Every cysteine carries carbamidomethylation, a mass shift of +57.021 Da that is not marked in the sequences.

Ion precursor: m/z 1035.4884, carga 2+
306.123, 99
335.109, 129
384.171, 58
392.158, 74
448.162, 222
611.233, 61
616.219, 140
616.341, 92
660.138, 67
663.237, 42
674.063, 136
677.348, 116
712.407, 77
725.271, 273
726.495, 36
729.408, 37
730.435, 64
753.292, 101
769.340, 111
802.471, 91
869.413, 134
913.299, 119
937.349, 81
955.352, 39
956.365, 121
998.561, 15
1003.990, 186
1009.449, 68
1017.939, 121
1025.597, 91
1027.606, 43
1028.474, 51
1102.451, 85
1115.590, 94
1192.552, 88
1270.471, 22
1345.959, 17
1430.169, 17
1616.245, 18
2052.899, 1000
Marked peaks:
| m/z | ion |
|---|---|
| 616.341 | y5+ |
| 1115.590 | y9+ |
| 448.162 | b3+ +M[Oxidation]WN |
| 611.233 | b4+ +Y |
| 725.271 | b5+ +N |
| 955.352 | b7+ +TE |
| 1270.471 | b9+ +WE |
| 712.407 | y6-NH3+ |
| 937.349 | b7-H2O+ |
| 306.123 | a2+ |
| 392.158 | internal NYN |
Likeliest peptide: M[Oxidation]WNYNTEWEALNDVLR
Estimated probability: 0.90
Alternatives: -
Molecular formula: C92H132N24O29S | Error: +15.0 ppm | Explained intensity: 26% | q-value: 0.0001 | Order not shown by the fragments: M1-N3, T6-E7, W8-E9, A10-L11, N12-R16

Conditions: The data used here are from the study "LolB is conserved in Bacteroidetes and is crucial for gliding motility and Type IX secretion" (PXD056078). The sample material stems from Flavobacterium johnsoniae. Digestion of the proteins employed trypsin. Instrument | timsTOF Pro.